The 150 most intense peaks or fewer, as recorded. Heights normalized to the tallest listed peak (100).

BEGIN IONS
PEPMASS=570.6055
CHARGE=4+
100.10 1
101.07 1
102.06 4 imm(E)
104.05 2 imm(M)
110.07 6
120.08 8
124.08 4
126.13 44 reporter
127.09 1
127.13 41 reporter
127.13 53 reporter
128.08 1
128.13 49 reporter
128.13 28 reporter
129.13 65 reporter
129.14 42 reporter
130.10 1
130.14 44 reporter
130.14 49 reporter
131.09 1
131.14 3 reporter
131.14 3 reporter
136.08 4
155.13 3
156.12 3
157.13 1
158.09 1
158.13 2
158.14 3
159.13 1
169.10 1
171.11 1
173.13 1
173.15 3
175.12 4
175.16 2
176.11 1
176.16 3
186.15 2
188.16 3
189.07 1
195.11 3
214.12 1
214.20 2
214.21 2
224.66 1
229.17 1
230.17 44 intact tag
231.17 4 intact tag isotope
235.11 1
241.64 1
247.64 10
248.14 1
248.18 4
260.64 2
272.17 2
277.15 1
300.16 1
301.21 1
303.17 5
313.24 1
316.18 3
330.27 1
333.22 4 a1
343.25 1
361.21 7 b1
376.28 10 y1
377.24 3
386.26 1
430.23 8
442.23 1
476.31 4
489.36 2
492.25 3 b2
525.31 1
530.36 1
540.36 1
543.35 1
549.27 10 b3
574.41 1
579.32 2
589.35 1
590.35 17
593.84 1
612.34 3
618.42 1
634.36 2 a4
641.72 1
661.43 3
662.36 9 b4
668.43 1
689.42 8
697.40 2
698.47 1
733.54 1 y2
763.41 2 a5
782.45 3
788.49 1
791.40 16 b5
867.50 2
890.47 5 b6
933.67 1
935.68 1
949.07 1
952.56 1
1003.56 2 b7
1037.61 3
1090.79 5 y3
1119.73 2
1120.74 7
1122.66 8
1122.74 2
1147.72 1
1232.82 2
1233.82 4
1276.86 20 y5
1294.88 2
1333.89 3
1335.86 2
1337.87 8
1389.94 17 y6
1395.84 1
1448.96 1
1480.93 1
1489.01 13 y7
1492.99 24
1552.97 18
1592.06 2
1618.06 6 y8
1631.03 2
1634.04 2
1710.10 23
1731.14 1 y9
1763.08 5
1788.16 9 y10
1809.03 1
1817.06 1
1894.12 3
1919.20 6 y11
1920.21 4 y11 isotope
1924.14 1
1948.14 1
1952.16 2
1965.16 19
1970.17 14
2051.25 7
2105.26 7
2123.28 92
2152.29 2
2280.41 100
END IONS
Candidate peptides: {"(tmt)-MMGLEVLGEK(tmt)K(tmt)K(tmt)": 0.99}
PTMs: a TMT 6/10/11-plex tag on the N-terminus, a TMT 6/10/11-plex tag on K10, a TMT 6/10/11-plex tag on K11 and a TMT 6/10/11-plex tag on K12; Molecular formula: C91[13C]16H187N19[15N]4O25S2; Theoretical neutral mass: 2278.3928 Da; Precursor error: +0.0 ppm; Matched intensity: 53%; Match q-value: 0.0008; Observed mass: 2278.393 Da

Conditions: The origin of the sample is Homo sapiens. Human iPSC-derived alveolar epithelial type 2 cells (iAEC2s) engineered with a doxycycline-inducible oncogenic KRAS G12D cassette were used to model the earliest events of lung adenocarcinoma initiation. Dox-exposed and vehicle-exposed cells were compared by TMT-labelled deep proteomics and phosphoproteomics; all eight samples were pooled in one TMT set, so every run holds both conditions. Tryptic digestion, TMT 10-plex labelling of eight samples, pooling, basic reversed-phase HPLC into 12 fractions; each fraction analysed directly for proteome and after phosphopeptide enrichment; HCD on Q Exactive HF-X; MaxQuant/Andromeda peak lists. The sample: strain: iPSC line with NKX2-1 GFP and SFTPC tdTomato reporters; material: iPSC-derived alveolar epithelial type 2 cells; genotype: doxycycline-inducible KRAS G12D in AAVS1; extract: whole proteome; tmt mix: doxycycline vs vehicle. Proteins were proteolysed with trypsin. Spectra were acquired on Q Exactive HF-X. Fragment peaks have been charge-reduced to 1+ wherever their charge could be determined.